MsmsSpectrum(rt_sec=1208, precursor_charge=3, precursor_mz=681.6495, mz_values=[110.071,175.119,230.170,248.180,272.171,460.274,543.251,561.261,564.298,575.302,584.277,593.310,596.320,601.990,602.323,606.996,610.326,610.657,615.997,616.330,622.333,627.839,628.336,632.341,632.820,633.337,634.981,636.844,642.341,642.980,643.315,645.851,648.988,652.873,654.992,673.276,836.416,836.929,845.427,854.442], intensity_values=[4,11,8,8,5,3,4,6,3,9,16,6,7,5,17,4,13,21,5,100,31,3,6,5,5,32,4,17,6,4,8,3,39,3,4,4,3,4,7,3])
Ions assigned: 175.12: y1 +R | 561.26: y4 +EQE | 673.28: b3 +[TMT6plex]-FT[Phospho]D | 543.25: y4-H2O | 636.84: y8-H3PO4^2 | 460.27: b2-H3PO4 | 575.30: b3-H3PO4 | 648.99: parent-H3PO4^3 | 230.17: intact tag
Suggested sequence: [TMT6plex]-FT[Phospho]DT[Phospho]RK[TMT6plex]DEQER (probable)
PTMs: a TMT 6/10/11-plex tag on the N-terminus, phosphorylation on T2, phosphorylation on T4 and a TMT 6/10/11-plex tag on K6; Calculated monoisotopic mass: 2041.9277 Da; Backbone bonds with an ion: 3 of 10; Residues whose order the peaks leave open: F1-D3, T4-D7, E8-E10

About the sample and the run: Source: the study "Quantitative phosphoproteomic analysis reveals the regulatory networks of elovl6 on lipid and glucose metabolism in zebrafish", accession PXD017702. The sample derives from Danio rerio. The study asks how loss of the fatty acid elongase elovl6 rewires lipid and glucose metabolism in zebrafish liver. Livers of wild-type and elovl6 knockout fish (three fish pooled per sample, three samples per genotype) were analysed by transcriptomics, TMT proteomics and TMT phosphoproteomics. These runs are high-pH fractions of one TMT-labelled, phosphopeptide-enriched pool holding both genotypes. Sample conditions: material: liver; extract: IMAC phosphopeptide enrichment; tmt mix: wild type and elovl6 knockout livers. Cleavage enzyme: trypsin. Fragmentation was carried out by HCD, with Q Exactive Plus as the instrument.